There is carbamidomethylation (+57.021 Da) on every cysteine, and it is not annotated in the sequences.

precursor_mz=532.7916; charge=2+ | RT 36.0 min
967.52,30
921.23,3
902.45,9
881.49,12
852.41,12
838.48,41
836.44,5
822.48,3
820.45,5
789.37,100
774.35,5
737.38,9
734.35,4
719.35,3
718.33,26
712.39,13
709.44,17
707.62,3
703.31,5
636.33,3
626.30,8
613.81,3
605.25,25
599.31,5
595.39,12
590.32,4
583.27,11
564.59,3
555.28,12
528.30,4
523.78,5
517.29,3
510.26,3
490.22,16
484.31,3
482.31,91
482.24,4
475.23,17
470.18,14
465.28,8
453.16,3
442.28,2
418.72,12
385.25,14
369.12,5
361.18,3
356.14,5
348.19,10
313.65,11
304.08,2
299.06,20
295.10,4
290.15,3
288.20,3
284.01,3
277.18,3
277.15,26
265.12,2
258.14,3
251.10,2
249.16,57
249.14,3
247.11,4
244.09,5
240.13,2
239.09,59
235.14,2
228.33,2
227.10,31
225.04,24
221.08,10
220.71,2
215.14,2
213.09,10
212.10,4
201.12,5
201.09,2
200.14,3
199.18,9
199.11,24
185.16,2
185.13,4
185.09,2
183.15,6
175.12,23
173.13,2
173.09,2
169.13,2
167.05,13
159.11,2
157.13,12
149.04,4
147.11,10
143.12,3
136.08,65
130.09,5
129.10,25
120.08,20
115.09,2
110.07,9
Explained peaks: 175.12 -> y1 +R; 288.20 -> y2 +I; 385.25 -> y3 +P; 482.31 -> y4 +P; 595.39 -> y5 +L; 709.44 -> y6 +N; 838.48 -> y7 +E; 967.52 -> y8 +E; 227.10 -> b2 +PE; 356.14 -> b3 +E; 470.18 -> b4 +N; 583.27 -> b5 +L; 465.28 -> y4-NH3; 820.45 -> y7-H2O; 453.16 -> b4-NH3; 199.11 -> a2; 555.28 -> a5; 523.78 -> precursor-H2O++
Possible sequences:
  PEENLPPIR | 0.99
Mods: none
Molecular formula: C47H77N13O15
Calculated monoisotopic mass: 1063.5662 Da
Precursor error: +2.3 ppm
Share of listed intensity explained: 30%
Protein match: RNA polymerase II-associated protein 3 (RPAP3, Q9H6T3)
Residues: 49-57
Protein's organism: Homo sapiens
Neutral mass: 1063.569 Da

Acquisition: The sample is from Homo sapiens. Tandem mass spectra were obtained by HCD.